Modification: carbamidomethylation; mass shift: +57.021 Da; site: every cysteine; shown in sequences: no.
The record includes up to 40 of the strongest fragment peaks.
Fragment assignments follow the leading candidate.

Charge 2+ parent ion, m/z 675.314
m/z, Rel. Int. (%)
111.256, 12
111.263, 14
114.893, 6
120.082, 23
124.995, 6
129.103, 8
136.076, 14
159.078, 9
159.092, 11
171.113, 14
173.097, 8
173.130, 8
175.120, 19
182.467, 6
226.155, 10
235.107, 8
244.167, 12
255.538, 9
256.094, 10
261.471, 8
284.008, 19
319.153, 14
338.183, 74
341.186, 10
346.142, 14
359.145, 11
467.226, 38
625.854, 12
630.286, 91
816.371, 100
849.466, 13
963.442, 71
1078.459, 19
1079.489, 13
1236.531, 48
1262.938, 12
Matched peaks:
y1 175.120
y2 338.183
y3 467.226
y4 630.286
y5 816.371
y6 963.442
y7 1078.459
y9 1236.531
b2 171.113
a3 244.167
internal GT 159.078
immonium F 120.082
immonium Y 136.076
immonium W 159.092
Top candidate: IGTDFWYEYR
Match probability: 99%
Matched intensity: 70%
Source protein: Claudin domain-containing protein 1 (CLDND1, Q9NY35)
Protein positions: 27-36
Neutral mass: 1348.613 Da

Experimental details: The analysed material came from Homo sapiens. Peptide fragmentation: HCD.